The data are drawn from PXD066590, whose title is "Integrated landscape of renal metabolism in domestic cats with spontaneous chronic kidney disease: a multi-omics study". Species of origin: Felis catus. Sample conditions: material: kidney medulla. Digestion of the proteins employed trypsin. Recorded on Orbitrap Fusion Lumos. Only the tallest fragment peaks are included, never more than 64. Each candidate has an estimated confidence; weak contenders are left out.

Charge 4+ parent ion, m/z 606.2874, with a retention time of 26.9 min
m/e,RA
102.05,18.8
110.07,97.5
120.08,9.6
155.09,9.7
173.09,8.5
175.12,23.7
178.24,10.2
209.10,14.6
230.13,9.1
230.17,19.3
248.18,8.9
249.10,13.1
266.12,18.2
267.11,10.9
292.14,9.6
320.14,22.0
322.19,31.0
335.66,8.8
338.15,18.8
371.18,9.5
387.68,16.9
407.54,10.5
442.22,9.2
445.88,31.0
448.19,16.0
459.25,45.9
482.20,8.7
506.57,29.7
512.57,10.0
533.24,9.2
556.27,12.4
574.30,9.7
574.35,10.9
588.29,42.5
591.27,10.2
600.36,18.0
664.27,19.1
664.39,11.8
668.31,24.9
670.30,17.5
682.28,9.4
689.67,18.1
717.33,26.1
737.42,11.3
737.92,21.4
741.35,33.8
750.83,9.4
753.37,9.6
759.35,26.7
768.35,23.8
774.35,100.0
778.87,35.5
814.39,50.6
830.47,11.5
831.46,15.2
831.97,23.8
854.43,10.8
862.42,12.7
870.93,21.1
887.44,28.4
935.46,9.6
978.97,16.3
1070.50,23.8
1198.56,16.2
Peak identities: [(774.35, "y6"), (110.07, "immonium H"), (814.39, "y13++"), (459.25, "y3"), (588.29, "y4"), (778.87, "y12++"), (322.19, "y2"), (887.44, "y7"), (759.35, "b13-H2O++"), (717.33, "y5"), (768.35, "b13++"), (175.12, "y1"), (320.14, "b3-H2O"), (870.93, "y14++"), (664.27, "b6-H2O"), (338.15, "b3"), (102.05, "a1"), (266.12, "internal-HQ"), (387.68, "y6++"), (978.97, "y16++"), (448.19, "b4-H2O"), (209.10, "internal-AH"), (249.10, "internal-EH-H2O"), (862.42, "y14-NH3++"), (556.27, "y18++++"), (267.11, "internal-EH"), (512.57, "b13+++"), (120.08, "immonium F"), (935.46, "y15++"), (682.28, "b6"), (442.22, "y3-NH3"), (533.24, "internal-RFND"), (230.13, "y3++"), (482.20, "internal-HQSE"), (173.09, "a2")]
Sequence: EAHQSEIAHRFNDLGEEHFR, very likely, 95%
Mods: none
Elemental formula: C104H152N34O34
Theoretical neutral mass: 2421.1210 Da
Error: -0.2 ppm
Share of listed intensity explained: 65%
Bond coverage: 14 of 19
Source protein: Albumin (ALB, P49064)
Location: 25-44
Organism: Felis catus
Measured neutral mass: 2421.120 Da